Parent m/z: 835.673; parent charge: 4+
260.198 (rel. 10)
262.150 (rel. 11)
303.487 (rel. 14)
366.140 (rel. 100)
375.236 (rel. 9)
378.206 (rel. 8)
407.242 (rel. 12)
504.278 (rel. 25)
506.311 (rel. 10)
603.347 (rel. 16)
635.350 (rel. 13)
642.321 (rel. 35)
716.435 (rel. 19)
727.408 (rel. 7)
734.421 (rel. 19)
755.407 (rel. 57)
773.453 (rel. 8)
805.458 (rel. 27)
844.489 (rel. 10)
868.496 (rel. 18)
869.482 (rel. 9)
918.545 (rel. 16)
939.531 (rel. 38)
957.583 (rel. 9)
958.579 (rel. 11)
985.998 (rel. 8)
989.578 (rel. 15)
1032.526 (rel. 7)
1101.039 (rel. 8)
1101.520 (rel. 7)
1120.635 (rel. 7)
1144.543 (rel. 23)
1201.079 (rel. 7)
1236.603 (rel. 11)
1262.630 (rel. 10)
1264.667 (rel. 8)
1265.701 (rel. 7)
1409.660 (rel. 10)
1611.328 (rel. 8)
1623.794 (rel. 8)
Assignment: REDLQLIAISDDSFLTLM[+15.9949]TESGDLREDLK
Confidence in the match: fairly high, 90%
Mods: oxidation on M18; Calculated monoisotopic mass: 3338.6552 Da; From protein: Eukaryotic translation initiation factor 5A (eEF5, Q9GU68); Stretches of unproven order: R1-Q5, S13-L15, T16-L17, T19-E20, S21-D23, L24-D27, L28-K29
Peak labels: y2 at 260.198, b6²⁺ at 378.206, b5 at 642.321, a6 at 727.408, b6 at 755.407, y6 at 773.453, b7 at 868.496, b8 at 939.531, y17²⁺ at 985.998, y9 at 1032.526, y19²⁺ at 1101.039, y20²⁺ at 1144.543, y21²⁺ at 1201.079, y22²⁺ at 1236.603, y11 at 1262.630, y12 at 1409.660, y14 at 1623.794

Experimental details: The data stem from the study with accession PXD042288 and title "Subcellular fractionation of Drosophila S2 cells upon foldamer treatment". Material from Drosophila melanogaster was analysed. Enzymatic digestion was performed using trypsin. MS/MS on Q Exactive HF, fragmentation by HCD.